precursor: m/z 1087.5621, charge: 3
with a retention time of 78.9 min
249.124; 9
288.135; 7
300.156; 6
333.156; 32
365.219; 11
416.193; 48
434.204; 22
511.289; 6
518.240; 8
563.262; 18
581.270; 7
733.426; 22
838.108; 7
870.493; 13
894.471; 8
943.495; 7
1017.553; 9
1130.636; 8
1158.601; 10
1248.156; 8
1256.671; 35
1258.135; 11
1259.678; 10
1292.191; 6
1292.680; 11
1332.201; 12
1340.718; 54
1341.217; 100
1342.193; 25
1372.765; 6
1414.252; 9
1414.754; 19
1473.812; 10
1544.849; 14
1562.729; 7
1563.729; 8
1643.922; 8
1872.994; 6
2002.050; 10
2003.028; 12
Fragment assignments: int FT 249.124, b3 333.156, y3 365.219, b4-H2O 416.193, b4 434.204, int PVTNV 511.289, b5-H2O 563.262, b5 581.270, y7 733.426, y8 870.493, y9 1017.553, y10 1130.636, y21 2+ 1158.601, y23-NH3 2+ 1248.156, y23 2+ 1256.671, y24 2+ 1292.191, y24 2+ isotope 1292.680, y25-NH3 2+ 1332.201, y25 2+ 1340.718, y25 2+ isotope 1341.217, y12 1372.765, y26 2+ 1414.252, y26 2+ isotope 1414.754, y13 1473.812, y14 1544.849, y15 1643.922, y17 1872.994
ID: NAFTFPAPVTNVENDVATLELFHGPTLAFK [99%]
Molecular formula: C152H226N36O44
Monoisotopic mass: 3259.6554 Da
Precursor mass error: +2.8 ppm
Intensity explained: 80%
Cleavages seen: 16 of 29
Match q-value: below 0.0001
Protein match: Threonine synthase (thrC, A0A6L9JS78)
Measured neutral mass: 3259.664 Da

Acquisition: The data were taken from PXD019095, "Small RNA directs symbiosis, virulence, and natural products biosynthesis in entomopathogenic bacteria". Sample organism: Photorhabdus laumondii. The protease here was trypsin. Data acquired on Q Exactive.